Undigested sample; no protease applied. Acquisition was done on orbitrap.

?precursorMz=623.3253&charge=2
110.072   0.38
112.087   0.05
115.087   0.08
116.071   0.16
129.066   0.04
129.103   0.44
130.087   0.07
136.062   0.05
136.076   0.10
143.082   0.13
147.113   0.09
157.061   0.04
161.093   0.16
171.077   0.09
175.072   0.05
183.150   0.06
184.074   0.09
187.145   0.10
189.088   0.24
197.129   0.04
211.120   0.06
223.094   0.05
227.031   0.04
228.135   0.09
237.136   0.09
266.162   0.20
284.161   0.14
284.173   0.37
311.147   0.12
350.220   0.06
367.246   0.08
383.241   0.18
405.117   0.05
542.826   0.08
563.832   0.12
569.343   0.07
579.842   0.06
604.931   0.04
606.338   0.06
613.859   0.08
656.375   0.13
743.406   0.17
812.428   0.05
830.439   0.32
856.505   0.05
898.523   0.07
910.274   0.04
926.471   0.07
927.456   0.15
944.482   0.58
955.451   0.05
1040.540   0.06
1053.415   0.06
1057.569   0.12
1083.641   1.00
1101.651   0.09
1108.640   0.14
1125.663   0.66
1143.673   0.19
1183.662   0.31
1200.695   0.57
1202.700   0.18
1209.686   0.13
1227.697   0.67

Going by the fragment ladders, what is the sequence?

The neutral mass of the precursor (m/z 623.3253, 2+) is 1244.636 Da.

y ladder from the C-terminus, baseline water + proton = 19.018:
y1 147.113: +128.095 = K
y2 284.173: +137.060 = H
y3 383.241: +99.068 = V
y5 569.343: +186.102 = a mass that would fit S + V
y6 656.375: +87.032 = S
y7 743.406: +87.031 = S
y8 830.439: +87.033 = S
y9 944.482: +114.043 = N
y10 1057.569: +113.087 = L/I
Remaining mass between the last y ion and MH+: 188.07 = a mass that would fit G + M, or S + T

So far the sequence reads (188.07 Da)LNSSS(186.102 Da)VHK, with masses in place of the unread parts. Any L could be I.

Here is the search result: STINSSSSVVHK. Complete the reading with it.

The gap of 188.07 is ST, calculated 188.080.
The gap of 186.102 is SV, calculated 186.100.
Total: 1244.636 Da calculated, 1244.636 Da from the precursor.

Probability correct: 99%
Peak assignments:
mz,ion
147.113,y1
284.173,y2
383.241,y3
569.343,y5
656.375,y6
743.406,y7
830.439,y8
944.482,y9
1057.569,y10
189.088,b2
129.103,y1-H2O
130.087,y1-NH3
266.162,y2-H2O
812.428,y8-H2O
926.471,y9-H2O
927.456,y9-NH3
1040.540,y10-NH3
171.077,b2-H2O
284.161,b3-H2O
161.093,a2
110.072,imm(H)